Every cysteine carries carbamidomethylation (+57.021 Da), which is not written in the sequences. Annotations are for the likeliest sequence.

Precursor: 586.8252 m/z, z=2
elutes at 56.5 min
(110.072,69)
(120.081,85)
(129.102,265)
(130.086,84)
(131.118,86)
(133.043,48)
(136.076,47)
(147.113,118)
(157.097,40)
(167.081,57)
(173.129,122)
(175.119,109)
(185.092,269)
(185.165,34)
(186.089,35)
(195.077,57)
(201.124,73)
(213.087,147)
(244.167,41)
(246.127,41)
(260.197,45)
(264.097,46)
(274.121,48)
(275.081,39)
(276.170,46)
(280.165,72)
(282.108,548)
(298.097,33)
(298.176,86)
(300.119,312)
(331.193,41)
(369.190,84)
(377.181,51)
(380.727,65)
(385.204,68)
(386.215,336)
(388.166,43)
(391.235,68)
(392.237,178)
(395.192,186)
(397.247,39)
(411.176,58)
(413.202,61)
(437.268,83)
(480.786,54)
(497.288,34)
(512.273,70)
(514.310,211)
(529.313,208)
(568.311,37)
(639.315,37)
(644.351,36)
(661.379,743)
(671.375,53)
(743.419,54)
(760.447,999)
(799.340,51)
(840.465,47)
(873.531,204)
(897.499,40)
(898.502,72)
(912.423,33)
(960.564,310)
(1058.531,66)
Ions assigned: imm F 120.081, internal-SI-CO 173.129, y1 175.119, a2 185.092, b2-H2O 195.077, internal-SI 201.124, b2 213.087, internal-FK 276.170, internal-PSI-H2O 280.165, b3-H2O 282.108, internal-PSI 298.176, b3 300.119, y5²⁺ 331.193, y3-NH3 369.190, y6²⁺ 380.727, y3 386.215, b4-H2O 395.192, internal-PSIV 397.247, b4 413.202, y7²⁺ 437.268, y8²⁺ 480.786, y4-NH3 497.288, b5 512.273, y4 514.310, y9²⁺ 529.313, y5-NH3 644.351, y5 661.379, y6-NH3 743.419, y6 760.447, y7 873.531, y8 960.564
Leading candidate: DPSIVFKPNR 99%
Modified residues: none
Elemental formula: C53H85N15O15
Monoisotopic mass: 1171.6350 Da
Explained intensity: 73%
Backbone bonds with an ion: 8 of 9
Species: Helicobacter cinaedi
Precursor neutral mass: 1171.636 Da
Residues the ladder does not order: P8-N9

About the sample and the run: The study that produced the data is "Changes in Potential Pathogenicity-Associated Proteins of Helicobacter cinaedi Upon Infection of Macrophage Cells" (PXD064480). Species sampled: Helicobacter cinaedi CCUG 18818 = ATCC BAA-847. Experimental condition: strain: ATCC BAA-847. Cleavage enzyme: trypsin. Recorded on Q Exactive HF.